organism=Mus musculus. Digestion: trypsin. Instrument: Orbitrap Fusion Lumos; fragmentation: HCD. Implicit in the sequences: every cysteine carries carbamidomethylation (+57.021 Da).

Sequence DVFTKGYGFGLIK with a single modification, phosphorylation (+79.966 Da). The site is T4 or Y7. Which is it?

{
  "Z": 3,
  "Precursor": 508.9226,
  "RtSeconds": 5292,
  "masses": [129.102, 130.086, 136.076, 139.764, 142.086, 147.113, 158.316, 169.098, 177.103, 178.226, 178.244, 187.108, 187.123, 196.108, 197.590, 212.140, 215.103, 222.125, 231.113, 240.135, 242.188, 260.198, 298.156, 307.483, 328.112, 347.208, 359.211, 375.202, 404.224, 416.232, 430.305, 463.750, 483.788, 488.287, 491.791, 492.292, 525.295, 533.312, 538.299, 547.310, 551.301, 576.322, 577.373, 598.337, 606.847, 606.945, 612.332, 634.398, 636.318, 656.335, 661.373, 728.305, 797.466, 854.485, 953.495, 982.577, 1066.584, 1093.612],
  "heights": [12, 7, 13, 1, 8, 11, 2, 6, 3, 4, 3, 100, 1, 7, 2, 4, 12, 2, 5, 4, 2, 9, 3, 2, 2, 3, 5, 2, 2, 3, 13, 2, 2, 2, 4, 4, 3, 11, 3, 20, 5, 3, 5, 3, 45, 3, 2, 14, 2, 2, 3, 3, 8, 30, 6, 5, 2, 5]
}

The position is T4, as in DVFT[Phospho]KGYGFGLIK. Agreement with y7+ at 797.466, y8+ at 854.485 and y9+ at 982.577 is found for T4 but not for Y7.

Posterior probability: 99%
Peak labels: {"187.108": "a2+", "606.847": "y11-H3PO4++", "854.485": "y8+", "634.398": "y6+", "430.305": "y4+", "136.076": "Imm-Y", "129.102": "y1-H2O+", "215.103": "b2+", "533.312": "y10-H3PO4++", "147.113": "y1+", "260.198": "y2+", "797.466": "y7+", "130.086": "y1-NH3+", "982.577": "y9+", "577.373": "y5+", "492.292": "y9++ 13C", "491.791": "y9++", "728.305": "b6+", "375.202": "int. GFGL", "242.188": "y2-H2O+"}